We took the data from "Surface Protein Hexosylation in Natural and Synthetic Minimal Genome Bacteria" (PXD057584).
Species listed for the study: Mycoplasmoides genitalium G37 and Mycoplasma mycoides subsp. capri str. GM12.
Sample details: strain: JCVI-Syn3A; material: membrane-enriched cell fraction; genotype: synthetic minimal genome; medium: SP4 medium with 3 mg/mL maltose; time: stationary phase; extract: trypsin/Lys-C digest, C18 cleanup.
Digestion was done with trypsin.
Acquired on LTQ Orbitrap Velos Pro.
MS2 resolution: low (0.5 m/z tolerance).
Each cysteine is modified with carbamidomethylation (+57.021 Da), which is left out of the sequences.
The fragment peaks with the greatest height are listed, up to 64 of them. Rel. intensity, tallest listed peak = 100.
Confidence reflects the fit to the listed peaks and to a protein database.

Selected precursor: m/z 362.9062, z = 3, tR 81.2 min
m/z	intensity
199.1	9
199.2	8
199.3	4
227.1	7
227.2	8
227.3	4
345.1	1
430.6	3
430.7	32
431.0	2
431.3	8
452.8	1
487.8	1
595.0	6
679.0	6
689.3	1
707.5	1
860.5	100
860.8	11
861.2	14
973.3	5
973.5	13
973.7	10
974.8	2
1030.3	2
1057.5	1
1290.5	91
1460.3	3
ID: LLFSLIRPK (good)
Molecular formula: C53H91N13O11
Theoretical neutral mass: 1085.6961 Da
Precursor error: +0.6 ppm
Intensity explained: 45%
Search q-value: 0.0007
Protein match: Ribonuclease J (rnjA, A0AAE2EID4)
Residues: 429-437
Stretches of unproven order: F3-K9
Assigned peaks: 860.5 y7, 430.7 y7^2, 973.5 y8, 227.3 b2, 199.1 a2